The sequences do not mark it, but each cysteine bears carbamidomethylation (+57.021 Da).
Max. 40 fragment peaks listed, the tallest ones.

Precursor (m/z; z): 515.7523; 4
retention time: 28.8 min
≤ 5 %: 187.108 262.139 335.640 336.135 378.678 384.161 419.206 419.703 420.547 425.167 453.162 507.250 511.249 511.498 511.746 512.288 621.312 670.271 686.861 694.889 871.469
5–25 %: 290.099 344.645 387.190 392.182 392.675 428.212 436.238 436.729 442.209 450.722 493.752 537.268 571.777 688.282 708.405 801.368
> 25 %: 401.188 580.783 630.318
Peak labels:
  187.108 int VS
  262.139 y2
  290.099 int SSD
  335.640 b5-H2O^2
  336.135 b5-NH3^2
  344.645 b5^2
  392.182 b6-H2O^2
  392.675 b6-NH3^2
  401.188 b6^2
  420.547 y11^3
  436.238 y7^2
  442.209 b7-NH3^2
  450.722 b7^2
  453.162 int SSDY
  493.752 y8^2
  511.249 precursor-H2O^4
  511.498 precursor-NH3^4
  511.746 precursor-NH3^4 13C
  512.288 y4
  537.268 y9^2
  571.777 y10-H2O^2
  580.783 y10^2
  621.312 y11-H2O^2
  630.318 y11^2
  670.271 b5-H2O
  686.861 y12^2
  688.282 b5
  708.405 y6
  801.368 b6
  871.469 y7
Interpretation: ERCQNLVSSDYPVHIDK (prob. 99%)
Error: +0.4 ppm
Intensity explained: 84%
Precursor neutral mass: 2058.980 Da
Residues whose order the peaks leave open: E1-N5, P12-V13, H14-I15, D16-K17

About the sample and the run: Sample conditions: run type: standard. Fragment ions were generated by HCD. Sample: chemically synthesised peptides.